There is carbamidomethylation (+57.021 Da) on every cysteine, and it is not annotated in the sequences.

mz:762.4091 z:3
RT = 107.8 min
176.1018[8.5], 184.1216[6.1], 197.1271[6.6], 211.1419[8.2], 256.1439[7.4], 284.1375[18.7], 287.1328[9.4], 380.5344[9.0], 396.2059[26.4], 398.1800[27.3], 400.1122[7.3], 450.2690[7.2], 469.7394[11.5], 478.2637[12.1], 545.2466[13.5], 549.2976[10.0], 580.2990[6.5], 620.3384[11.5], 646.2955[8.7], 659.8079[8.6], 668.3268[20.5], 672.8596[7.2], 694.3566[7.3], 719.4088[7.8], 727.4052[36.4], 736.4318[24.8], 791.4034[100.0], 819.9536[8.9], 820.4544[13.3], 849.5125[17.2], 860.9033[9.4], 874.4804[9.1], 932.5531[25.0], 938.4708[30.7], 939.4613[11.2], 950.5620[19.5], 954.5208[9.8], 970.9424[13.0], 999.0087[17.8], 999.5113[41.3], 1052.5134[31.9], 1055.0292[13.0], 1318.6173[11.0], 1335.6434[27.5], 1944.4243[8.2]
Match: QPIGVAAVITPWNFPSAM(ox)ITR (90%)
Calculated monoisotopic mass: 2284.2038 Da
Matched intensity: 69%
Protein: Succinate-semialdehyde dehydrogenase, mitochondrial (ALDH5A1, P51649)
Protein positions: 193-213
Fragment matches: 211.1419 -> int PI, 256.1439 -> int PW-CO, 284.1375 -> int PW, 396.2059 -> y7²⁺, 398.1800 -> int PWN, 469.7394 -> y8²⁺, 478.2637 -> b5-NH3, 545.2466 -> int PWNF, 549.2976 -> b6-NH3, 620.3384 -> b7-NH3, 659.8079 -> y11-NH3²⁺, 668.3268 -> y11²⁺, 694.3566 -> y6, 719.4088 -> b8-NH3, 727.4052 -> y7-CH4SO, 736.4318 -> b8, 791.4034 -> y7, 849.5125 -> b9, 932.5531 -> b10-H2O, 938.4708 -> y8, 950.5620 -> b10, 1052.5134 -> y9, 1318.6173 -> y11-NH3, 1335.6434 -> y11

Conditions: Organism of origin: Homo sapiens. Protein digestion was performed with trypsin. Fragmentation by HCD; spectra measured on Orbitrap Fusion Lumos.